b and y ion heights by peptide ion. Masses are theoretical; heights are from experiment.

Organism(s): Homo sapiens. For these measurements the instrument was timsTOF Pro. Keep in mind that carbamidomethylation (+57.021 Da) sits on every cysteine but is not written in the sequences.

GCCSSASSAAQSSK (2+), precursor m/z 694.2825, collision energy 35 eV
1. MZ 449.235 INT 35 y4
2. MZ 591.310 INT 61 y6
3. MZ 678.342 INT 60 y7
4. MZ 765.374 INT 33 y8
5. MZ 836.411 INT 70 y9
6. MZ 923.443 INT 43 y10
7. MZ 1010.475 INT 100 y11
8. MZ 1170.505 INT 13 y12

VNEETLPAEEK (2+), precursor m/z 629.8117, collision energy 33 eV
1. MZ 343.161 INT 84 b3
2. MZ 573.251 INT 68 b5
3. MZ 686.372 INT 47 y6
4. MZ 916.462 INT 100 y8
5. MZ 1045.505 INT 63 y9

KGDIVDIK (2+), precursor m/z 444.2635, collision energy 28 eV
1. MZ 260.197 INT 38 y2
2. MZ 301.151 INT 44 b3
3. MZ 375.224 INT 50 y3
4. MZ 414.235 INT 35 b4
5. MZ 474.292 INT 37 y4
6. MZ 513.303 INT 33 b5
7. MZ 587.376 INT 46 y5
8. MZ 628.330 INT 87 b6
9. MZ 702.403 INT 40 y6
10. MZ 741.414 INT 54 b7
11. MZ 759.425 INT 100 y7

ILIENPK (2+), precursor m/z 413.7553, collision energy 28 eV
1. MZ 244.166 INT 34 y2
2. MZ 358.208 INT 100 y3
3. MZ 487.251 INT 34 y4
4. MZ 583.345 INT 51 b5
5. MZ 600.335 INT 99 y5
6. MZ 713.419 INT 51 y6

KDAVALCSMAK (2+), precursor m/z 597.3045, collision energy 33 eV
1. MZ 436.222 INT 39 y4
2. MZ 596.253 INT 65 y5
3. MZ 709.337 INT 55 y6
4. MZ 780.374 INT 97 y7
5. MZ 845.419 INT 30 b8
6. MZ 879.443 INT 72 y8
7. MZ 950.480 INT 21 y9
8. MZ 1047.496 INT 100 b10
9. MZ 1065.507 INT 87 y10

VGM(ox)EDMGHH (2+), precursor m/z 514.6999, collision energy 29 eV
1. MZ 304.133 INT 43 b3
2. MZ 350.157 INT 81 y3
3. MZ 481.198 INT 100 y4
4. MZ 596.225 INT 56 y5
5. MZ 679.243 INT 60 b6
6. MZ 725.267 INT 72 y6
7. MZ 736.264 INT 67 b7
8. MZ 872.303 INT 34 y7
9. MZ 873.323 INT 56 b8
10. MZ 929.324 INT 90 y8

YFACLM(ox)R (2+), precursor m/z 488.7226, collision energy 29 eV
1. MZ 311.139 INT 89 b2
2. MZ 435.238 INT 66 y3
3. MZ 595.269 INT 100 y4
4. MZ 666.306 INT 92 y5
5. MZ 813.375 INT 58 y6

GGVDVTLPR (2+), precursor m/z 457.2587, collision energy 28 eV
1. MZ 214.119 INT 16 b3
2. MZ 272.172 INT 19 y2
3. MZ 329.146 INT 23 b4
4. MZ 385.256 INT 20 y3
5. MZ 486.303 INT 59 y4
6. MZ 585.372 INT 27 y5
7. MZ 700.399 INT 100 y6
8. MZ 799.467 INT 20 y7

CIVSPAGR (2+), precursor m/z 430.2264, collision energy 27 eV
1. MZ 274.122 INT 36 b2
2. MZ 400.230 INT 30 y4
3. MZ 487.262 INT 15 y5
4. MZ 586.331 INT 100 y6
5. MZ 699.415 INT 31 y7

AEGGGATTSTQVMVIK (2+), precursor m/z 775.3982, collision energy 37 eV
1. MZ 359.265 INT 49 y3
2. MZ 372.151 INT 84 b5
3. MZ 490.306 INT 50 y4
4. MZ 544.236 INT 44 b7
5. MZ 589.374 INT 40 y5
6. MZ 717.433 INT 10 y6
7. MZ 732.316 INT 46 b9
8. MZ 818.480 INT 100 y7
9. MZ 905.512 INT 12 y8
10. MZ 961.422 INT 30 b11
11. MZ 1006.560 INT 34 y9
12. MZ 1107.608 INT 31 y10
13. MZ 1178.645 INT 25 y11
14. MZ 1191.531 INT 25 b13
15. MZ 1235.666 INT 6 y12
16. MZ 1292.688 INT 63 y13
17. MZ 1349.709 INT 34 y14

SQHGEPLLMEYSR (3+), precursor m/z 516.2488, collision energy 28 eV
1. MZ 343.152 INT 38 y5²⁺
2. MZ 353.157 INT 32 b3
3. MZ 410.178 INT 15 b4
4. MZ 425.214 INT 48 y3
5. MZ 539.221 INT 44 b5
6. MZ 554.257 INT 100 y4
7. MZ 636.274 INT 51 b6
8. MZ 685.297 INT 29 y5
9. MZ 749.358 INT 97 b7
10. MZ 798.381 INT 43 y6
11. MZ 862.442 INT 9 b8

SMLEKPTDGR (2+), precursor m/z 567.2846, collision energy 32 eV
1. MZ 232.140 INT 28 y2
2. MZ 332.164 INT 33 b3
3. MZ 347.167 INT 31 y3
4. MZ 545.268 INT 100 y5
5. MZ 589.301 INT 16 b5
6. MZ 673.363 INT 24 y6
7. MZ 802.405 INT 25 y7
8. MZ 915.489 INT 44 y8

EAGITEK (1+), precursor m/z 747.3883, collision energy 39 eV
1. MZ 371.193 INT 44 b4
2. MZ 377.203 INT 65 y3
3. MZ 472.240 INT 34 b5
4. MZ 547.309 INT 56 y5
5. MZ 618.346 INT 100 y6